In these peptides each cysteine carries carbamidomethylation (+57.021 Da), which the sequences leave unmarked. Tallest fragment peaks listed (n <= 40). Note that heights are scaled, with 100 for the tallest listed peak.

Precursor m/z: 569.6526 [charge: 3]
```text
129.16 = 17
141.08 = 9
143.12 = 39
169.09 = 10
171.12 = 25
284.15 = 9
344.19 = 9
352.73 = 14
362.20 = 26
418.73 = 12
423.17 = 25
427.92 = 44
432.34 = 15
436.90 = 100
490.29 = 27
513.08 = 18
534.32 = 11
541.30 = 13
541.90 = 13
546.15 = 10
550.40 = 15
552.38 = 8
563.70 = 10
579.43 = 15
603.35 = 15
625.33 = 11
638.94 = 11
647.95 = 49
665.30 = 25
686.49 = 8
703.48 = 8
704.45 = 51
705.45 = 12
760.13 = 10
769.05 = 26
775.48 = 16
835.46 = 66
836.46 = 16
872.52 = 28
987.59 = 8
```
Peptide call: AVLEHGLDPATIKGTGK
Posterior probability: 99%
PTMs: none
Chemical formula: C75H127N21O24
Calculated mass: 1705.9363 Da
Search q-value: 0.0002
Measured neutral mass: 1705.936 Da
Matched peaks:
```text
129.16 = 17 [y1-H2O]
141.08 = 9 [n/a]
143.12 = 39 [a2]
169.09 = 10 [n/a]
171.12 = 25 [b2]
284.15 = 9 [b3]
344.19 = 9 [y4-H2O]
352.73 = 14 [y7^2]
362.20 = 26 [y4]
418.73 = 12 [n/a]
423.17 = 25 [n/a]
427.92 = 44 [y9-H2O^2]
432.34 = 15 [y13^3]
436.90 = 100 [y9^2]
490.29 = 27 [y5]
513.08 = 18 [y15^3]
534.32 = 11 [n/a]
541.30 = 13 [n/a]
541.90 = 13 [y11-H2O^2]
546.15 = 10 [y16^3]
550.40 = 15 [b5]
552.38 = 8 [n/a]
563.70 = 10 [precursor-H2O^3]
579.43 = 15 [y12^2]
603.35 = 15 [y6]
625.33 = 11 [n/a]
638.94 = 11 [y13-H2O^2]
647.95 = 49 [y13^2]
665.30 = 25 [n/a]
686.49 = 8 [y7-H2O]
703.48 = 8 [n/a]
704.45 = 51 [y7]
705.45 = 12 [y7 iso1]
760.13 = 10 [y15-H2O^2]
769.05 = 26 [y15^2]
775.48 = 16 [y8]
835.46 = 66 [b8]
836.46 = 16 [b8 iso1]
872.52 = 28 [y9]
987.59 = 8 [y10]
```

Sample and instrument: Species in the dataset: Rhizobium sp. Leaf68 and Sphingomonas sp. Leaf257. Digestion protease: trypsin. MS2 spectra: HCD, acquired on Orbitrap Fusion. Expect fragment mass errors of up to 0.5 m/z.